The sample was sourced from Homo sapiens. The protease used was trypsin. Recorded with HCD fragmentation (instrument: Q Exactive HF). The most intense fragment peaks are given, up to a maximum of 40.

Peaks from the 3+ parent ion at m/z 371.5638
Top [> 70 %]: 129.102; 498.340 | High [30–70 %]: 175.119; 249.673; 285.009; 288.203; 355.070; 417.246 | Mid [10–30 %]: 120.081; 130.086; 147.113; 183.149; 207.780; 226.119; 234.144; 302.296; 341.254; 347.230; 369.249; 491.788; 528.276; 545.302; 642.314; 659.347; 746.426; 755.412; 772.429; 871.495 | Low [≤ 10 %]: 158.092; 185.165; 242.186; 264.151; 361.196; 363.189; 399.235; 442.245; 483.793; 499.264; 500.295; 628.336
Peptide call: IKVLNQELR
Assignment confidence: 99%
Formula: C49H89N15O14; Precursor mass error: -1.6 ppm; Explained intensity: 40%; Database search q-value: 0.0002; Organism: Homo sapiens
Peak assignments: {"158.092": "y(1)-NH3+", "175.119": "y(1)+", "242.186": "b(2)+", "264.151": "y(4)-H2O++", "288.203": "y(2)+", "341.254": "b(3)+", "399.235": "y(3)-H2O+", "417.246": "y(3)+", "491.788": "y(8)-NH3++", "500.295": "y(8)++", "528.276": "y(4)-NH3+", "545.302": "y(4)+", "642.314": "y(5)-NH3+", "659.347": "y(5)+", "755.412": "y(6)-NH3+", "772.429": "y(6)+", "871.495": "y(7)+"}